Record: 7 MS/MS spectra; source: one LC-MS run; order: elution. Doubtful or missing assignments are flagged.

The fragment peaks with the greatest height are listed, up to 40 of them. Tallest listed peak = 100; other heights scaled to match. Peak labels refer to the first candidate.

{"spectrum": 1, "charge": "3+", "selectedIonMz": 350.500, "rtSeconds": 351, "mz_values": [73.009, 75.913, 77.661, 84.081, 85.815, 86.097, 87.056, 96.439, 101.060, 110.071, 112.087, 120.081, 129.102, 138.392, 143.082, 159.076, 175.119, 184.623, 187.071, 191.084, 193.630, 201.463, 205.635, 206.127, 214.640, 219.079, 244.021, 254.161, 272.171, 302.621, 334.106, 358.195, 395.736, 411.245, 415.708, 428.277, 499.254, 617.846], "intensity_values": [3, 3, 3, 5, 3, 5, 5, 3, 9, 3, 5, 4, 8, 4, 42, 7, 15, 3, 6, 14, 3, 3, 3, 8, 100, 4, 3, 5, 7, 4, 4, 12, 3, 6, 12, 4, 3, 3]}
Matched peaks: 175.119 [y1 +R]; 428.277 [y3 +PR]; 214.640 [y3++]; 358.195 [y6++ +ATD]; 415.708 [y7++ +D]; 219.079 [b2 +SM]; 334.106 [b3 +D]; 411.245 [y3-NH3]; 206.127 [y3-NH3++]; 191.084 [a2]; 159.076 [int. DA-CO]; 187.071 [int. DA]; 254.161 [int. PR]; 112.087 [immonium R-NH3]
Top hit: SMDATDPRR isolated at M+1
Confidence: probable

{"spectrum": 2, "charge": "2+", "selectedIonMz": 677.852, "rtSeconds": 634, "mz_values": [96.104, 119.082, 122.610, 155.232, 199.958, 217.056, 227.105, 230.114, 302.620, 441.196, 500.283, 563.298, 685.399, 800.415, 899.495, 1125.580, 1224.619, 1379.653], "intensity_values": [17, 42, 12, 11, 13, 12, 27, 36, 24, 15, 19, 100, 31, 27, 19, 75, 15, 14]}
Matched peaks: 500.283 [y4]; 685.399 [y6 +GK]; 899.495 [y8 +VN(deam)]; 1125.580 [y10 +PE]; 563.298 [y10++]; 230.114 [b2 +TQ]; 227.105 [int. PE]; 441.196 [int. PEVN(deam)]
Top hit: TQPEVN(deam)GKPVER
Confidence: probable

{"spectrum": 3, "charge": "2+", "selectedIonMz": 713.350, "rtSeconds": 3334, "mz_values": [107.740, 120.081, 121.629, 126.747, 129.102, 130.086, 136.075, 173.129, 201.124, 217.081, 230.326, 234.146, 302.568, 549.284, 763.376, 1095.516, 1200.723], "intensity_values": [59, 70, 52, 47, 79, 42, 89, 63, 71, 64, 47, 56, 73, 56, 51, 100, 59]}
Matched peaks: 234.146 [y2 +SK]; 549.284 [y5 +SVE]; 763.376 [y7 +VD]; 1095.516 [y10 +GFQ]; 217.081 [b2 +DT]; 129.102 [y1-H2O]; 130.086 [y1-NH3]; 120.081 [immonium F]
Top hit: DTLGFQVDSVESK isolated at M+1
Confidence: probable

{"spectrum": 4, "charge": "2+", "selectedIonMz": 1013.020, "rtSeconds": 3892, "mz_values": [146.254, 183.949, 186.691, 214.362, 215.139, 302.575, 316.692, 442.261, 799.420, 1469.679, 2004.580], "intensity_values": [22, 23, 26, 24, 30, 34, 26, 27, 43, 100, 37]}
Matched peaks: 799.420 [y7]; 1469.679 [y14]; 215.139 [b2 +IT]; 442.261 [b4 +IN]
Top hit: ITINIPSAEGNDPVEVEAR isolated at M+1
Confidence: possible

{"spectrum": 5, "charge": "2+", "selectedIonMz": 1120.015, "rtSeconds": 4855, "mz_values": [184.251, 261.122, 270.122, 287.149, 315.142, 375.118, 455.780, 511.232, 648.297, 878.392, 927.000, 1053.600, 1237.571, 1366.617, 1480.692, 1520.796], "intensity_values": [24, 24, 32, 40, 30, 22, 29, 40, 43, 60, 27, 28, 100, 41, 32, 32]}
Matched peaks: 648.297 [y5]; 878.392 [y7 +TE]; 1237.571 [y10 +PYV]; 1366.617 [y11 +E]; 315.142 [b2 +QW]; 511.232 [b4-H2O]; 287.149 [a2]; 261.122 [int. PY]
Top hit: QWVDTEIEPYVTEWDEAK isolated at M+1
Confidence: probable

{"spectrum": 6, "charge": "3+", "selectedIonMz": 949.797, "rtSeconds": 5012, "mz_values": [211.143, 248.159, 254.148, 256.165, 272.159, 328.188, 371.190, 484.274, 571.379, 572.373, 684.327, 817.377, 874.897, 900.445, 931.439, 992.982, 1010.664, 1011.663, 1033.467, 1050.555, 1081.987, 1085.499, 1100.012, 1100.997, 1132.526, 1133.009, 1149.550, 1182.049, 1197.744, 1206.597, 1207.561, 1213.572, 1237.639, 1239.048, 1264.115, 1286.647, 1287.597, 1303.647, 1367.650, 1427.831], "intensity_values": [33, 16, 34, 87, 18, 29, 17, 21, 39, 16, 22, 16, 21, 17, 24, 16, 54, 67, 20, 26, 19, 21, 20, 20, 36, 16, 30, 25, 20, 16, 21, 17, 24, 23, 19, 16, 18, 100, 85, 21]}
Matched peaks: 900.445 [y7]; 1085.499 [y9 +NA]; 1213.572 [y11 +GA]; 1367.650 [y13 +PG]; 684.327 [y13++]; 817.377 [y15++ +EH]; 874.897 [y16++ +D]; 931.439 [y17++ +L]; 1081.987 [y19++ +N(deam)W]; 1132.526 [y20++ +T]; 1182.049 [y21++ +V]; 256.165 [b3 +GVV]; 484.274 [b5 +LD]; 1206.597 [y12-CH4SO]; 1303.647 [y13-CH4SO]; 1287.597 [y23-NH3++]; 328.188 [int. VLD]
Top hit: GVVLDVTN(deam)WLDEHPGGANALFNFM(ox)GR isolated at M+1
Confidence: likely
Competing matches: GVVLDVTNWLDEHPGGANALFNFM(ox)GR isolated at M+2 - unlikely

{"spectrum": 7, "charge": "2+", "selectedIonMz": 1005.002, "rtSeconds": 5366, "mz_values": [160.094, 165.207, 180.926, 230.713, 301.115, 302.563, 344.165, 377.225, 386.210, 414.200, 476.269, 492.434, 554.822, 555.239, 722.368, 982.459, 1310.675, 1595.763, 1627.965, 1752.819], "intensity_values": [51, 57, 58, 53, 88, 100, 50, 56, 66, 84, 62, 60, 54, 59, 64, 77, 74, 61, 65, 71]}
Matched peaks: 476.269 [y4]; 982.459 [y8]; 301.115 [b3 +ADN]; 414.200 [b4 +L]
Top hit: ADNLWVVIDEDVYDLTK isolated at M+1
Confidence: likely

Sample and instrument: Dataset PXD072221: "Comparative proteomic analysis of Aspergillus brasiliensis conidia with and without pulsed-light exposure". In terms of species, the sample is from Aspergillus brasiliensis CBS 101740. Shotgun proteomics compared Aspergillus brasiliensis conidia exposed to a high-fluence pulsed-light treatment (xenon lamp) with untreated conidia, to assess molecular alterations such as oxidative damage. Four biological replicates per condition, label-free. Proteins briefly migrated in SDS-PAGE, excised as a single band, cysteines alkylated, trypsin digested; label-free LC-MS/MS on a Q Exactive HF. Sample details: strain: CBS 101740; material: conidia; treatment: untreated control; dose: 0 J/cm2. enzyme=trypsin. MS/MS acquired on Q Exactive HF.